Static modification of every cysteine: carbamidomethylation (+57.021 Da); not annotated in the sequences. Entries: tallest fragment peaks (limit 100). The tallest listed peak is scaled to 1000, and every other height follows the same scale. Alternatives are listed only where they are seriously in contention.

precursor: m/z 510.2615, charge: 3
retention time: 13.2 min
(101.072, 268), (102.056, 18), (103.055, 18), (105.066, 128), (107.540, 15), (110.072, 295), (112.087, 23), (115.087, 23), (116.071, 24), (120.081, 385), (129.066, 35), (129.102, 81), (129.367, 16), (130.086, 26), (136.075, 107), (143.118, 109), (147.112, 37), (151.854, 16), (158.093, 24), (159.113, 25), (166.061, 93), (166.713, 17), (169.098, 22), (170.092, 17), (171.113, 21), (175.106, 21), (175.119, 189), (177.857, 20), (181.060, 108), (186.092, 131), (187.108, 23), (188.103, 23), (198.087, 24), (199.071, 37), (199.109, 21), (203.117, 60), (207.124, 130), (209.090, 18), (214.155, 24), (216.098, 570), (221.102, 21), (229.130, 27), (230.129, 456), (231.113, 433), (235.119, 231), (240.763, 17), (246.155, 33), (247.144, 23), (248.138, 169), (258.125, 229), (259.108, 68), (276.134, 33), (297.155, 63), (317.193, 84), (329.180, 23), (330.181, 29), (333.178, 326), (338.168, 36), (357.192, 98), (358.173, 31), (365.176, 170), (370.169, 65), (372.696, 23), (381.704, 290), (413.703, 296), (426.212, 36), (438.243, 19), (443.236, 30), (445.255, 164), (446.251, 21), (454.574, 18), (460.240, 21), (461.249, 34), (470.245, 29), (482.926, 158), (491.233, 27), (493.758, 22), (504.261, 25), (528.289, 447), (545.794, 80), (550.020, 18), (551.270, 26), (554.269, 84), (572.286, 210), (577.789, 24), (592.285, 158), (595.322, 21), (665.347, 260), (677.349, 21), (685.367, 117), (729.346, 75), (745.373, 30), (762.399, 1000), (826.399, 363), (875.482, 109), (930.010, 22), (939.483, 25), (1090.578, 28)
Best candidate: QFVSQLPHM(+15.99)QAAR, 99%
PTMs: oxidation on M9; Molecular formula: C66H105N21O19S; Intensity explained: 61%; Residues the ladder does not order: Q1-F2, S4-Q5
Annotated peaks: a1 at 101.072 | immonium H at 110.072 | immonium R-17 at 112.087 | immonium F at 120.081 | y1-17 at 158.093 | y1 at 175.119 | y2-17 at 229.130 | y2 at 246.155 | a2 at 248.138 | b2-18 at 258.125 | b2-17 at 259.108 | b2 at 276.134 | y3 at 317.193 | internal-SQL at 329.180 | y6-64^2+ at 333.178 | b3-18 at 357.192 | b3-17 at 358.173 | y6^2+ at 365.176 | y7-64^2+ at 381.704 | y7^2+ at 413.703 | y8-64^2+ at 438.243 | y4 at 445.255 | b8-18^2+ at 460.240 | y8^2+ at 470.245 | parent-18^3+ at 504.261 | y5-64 at 528.289 | y10-64^2+ at 545.794 | b5-18 at 572.286 | y10^2+ at 577.789 | y5 at 592.285 | y6-64 at 665.347 | b6-18 at 685.367 | y6 at 729.346 | y7-64 at 762.399 | y7 at 826.399 | y8-64 at 875.482 | y8 at 939.483 | y10-64 at 1090.578

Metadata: Biological source: Homo sapiens. Sample details: strain: primary human umbilical vein endothelial cells (HUVEC); material: cells; extract: nuclear protein fraction; treatment: untreated control; method: Q Exactive, data-dependent label-free. Protease for the digest: trypsin. Fragmentation type: HCD.